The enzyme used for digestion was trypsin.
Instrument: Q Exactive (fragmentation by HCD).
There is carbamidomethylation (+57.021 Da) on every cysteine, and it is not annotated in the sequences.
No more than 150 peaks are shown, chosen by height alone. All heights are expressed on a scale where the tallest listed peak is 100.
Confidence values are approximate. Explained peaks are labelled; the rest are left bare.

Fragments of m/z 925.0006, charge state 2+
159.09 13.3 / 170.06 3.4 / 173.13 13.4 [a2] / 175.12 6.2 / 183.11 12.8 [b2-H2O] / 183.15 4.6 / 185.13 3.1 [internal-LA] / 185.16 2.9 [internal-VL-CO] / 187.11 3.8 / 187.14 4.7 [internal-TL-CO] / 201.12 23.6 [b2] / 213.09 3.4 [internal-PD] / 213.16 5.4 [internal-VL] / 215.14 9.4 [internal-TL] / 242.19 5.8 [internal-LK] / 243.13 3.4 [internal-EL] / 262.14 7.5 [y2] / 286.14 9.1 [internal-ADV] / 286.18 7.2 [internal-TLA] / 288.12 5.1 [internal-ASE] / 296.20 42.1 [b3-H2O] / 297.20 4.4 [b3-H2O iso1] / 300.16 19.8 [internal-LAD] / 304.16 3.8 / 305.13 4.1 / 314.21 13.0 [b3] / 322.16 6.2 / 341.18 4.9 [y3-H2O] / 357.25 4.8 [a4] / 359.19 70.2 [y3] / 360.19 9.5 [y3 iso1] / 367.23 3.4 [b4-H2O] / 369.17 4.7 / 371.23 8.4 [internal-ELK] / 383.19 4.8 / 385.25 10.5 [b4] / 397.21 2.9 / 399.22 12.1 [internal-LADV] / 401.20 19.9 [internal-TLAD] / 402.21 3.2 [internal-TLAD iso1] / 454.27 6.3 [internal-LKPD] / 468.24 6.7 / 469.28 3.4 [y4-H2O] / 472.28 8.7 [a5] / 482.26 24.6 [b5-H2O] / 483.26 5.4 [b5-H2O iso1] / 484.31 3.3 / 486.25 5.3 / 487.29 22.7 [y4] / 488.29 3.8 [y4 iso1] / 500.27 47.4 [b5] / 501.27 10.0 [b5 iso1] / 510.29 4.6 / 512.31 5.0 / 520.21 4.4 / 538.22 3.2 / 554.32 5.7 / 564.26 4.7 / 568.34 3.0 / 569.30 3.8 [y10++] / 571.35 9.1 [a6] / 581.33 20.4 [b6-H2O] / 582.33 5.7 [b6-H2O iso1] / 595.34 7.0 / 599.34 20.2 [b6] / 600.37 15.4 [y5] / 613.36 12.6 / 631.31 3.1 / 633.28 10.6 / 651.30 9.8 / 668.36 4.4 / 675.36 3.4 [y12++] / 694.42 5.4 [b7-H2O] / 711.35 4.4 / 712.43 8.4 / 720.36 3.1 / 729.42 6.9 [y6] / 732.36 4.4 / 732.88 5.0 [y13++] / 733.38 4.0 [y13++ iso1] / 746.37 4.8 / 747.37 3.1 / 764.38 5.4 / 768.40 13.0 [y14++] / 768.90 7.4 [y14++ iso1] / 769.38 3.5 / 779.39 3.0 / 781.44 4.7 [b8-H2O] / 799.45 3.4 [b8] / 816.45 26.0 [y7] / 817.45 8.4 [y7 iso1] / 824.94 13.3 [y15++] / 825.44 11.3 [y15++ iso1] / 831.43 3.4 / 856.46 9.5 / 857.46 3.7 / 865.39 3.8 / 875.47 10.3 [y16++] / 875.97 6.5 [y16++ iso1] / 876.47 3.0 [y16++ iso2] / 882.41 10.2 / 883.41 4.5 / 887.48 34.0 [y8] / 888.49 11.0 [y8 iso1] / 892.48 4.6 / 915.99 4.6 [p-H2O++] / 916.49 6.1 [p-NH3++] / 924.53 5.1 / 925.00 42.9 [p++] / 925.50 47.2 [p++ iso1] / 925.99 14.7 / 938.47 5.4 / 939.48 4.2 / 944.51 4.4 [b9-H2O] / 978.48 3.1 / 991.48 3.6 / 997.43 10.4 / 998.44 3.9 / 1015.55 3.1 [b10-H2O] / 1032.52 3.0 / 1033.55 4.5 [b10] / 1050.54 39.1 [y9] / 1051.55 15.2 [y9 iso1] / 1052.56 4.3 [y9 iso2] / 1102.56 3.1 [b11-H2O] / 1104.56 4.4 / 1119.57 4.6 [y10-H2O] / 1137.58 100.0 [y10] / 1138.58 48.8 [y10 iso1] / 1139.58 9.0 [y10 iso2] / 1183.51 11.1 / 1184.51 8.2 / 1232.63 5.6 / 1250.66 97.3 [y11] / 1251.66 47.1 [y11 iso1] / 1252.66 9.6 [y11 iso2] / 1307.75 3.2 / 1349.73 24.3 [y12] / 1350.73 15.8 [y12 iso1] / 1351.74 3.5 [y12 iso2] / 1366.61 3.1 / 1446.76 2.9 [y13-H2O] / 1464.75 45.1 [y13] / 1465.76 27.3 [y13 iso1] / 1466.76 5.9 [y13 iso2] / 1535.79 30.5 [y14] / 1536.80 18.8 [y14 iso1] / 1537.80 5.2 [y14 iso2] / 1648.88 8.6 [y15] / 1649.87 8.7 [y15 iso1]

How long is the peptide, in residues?
Residues: 17.

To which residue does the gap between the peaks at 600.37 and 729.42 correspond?
The separation is 129.05, consistent with glutamate (E) at residue mass 129.04.

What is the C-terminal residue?
Lysine [K].

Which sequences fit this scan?
1. VTLADVLSYASELKPDK (0.99)